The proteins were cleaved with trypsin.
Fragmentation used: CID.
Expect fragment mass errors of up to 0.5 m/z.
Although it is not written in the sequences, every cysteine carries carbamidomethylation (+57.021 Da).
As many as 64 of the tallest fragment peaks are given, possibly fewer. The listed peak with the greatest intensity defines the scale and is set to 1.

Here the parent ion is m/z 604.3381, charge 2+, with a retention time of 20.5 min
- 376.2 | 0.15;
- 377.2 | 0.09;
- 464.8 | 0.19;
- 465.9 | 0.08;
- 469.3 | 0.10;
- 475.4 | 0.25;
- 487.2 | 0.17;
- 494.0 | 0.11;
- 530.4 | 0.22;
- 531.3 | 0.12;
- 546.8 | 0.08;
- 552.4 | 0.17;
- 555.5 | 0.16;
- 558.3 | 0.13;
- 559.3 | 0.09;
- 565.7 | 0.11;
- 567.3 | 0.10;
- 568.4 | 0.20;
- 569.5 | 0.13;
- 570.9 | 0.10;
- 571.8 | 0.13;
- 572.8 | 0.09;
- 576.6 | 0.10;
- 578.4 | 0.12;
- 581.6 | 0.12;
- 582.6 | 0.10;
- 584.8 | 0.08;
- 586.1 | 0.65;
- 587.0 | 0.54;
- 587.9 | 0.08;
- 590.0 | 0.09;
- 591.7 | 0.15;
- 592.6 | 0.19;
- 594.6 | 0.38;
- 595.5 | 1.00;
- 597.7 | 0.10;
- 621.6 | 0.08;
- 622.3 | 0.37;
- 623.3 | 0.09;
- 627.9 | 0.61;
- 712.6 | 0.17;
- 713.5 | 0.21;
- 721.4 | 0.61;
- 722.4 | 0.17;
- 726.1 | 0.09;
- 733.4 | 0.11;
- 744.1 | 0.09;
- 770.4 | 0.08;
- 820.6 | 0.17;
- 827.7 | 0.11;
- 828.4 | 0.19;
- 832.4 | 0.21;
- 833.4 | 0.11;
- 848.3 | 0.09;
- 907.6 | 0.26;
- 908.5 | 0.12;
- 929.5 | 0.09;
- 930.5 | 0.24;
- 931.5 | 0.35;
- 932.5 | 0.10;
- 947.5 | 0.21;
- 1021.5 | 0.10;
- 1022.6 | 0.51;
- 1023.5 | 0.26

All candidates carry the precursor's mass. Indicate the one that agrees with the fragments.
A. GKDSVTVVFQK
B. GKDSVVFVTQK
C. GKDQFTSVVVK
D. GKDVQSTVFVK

The answer is B, GKDSVVFVTQK. The b and y ion matches total 7 for A, 12 for B, 4 for C and 3 for D.

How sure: 0.99
Assignments: 376.2 [y3], 475.4 [y4], 487.2 [b5], 595.5 [precursor-H2O^2], 622.3 [y5], 623.3 [y5 13C], 721.4 [y6], 722.4 [y6 13C], 733.4 [b7], 820.6 [y7], 832.4 [b8], 833.4 [b8 13C], 907.6 [y8], 908.5 [y8 13C], 1022.6 [y9], 1023.5 [y9 13C]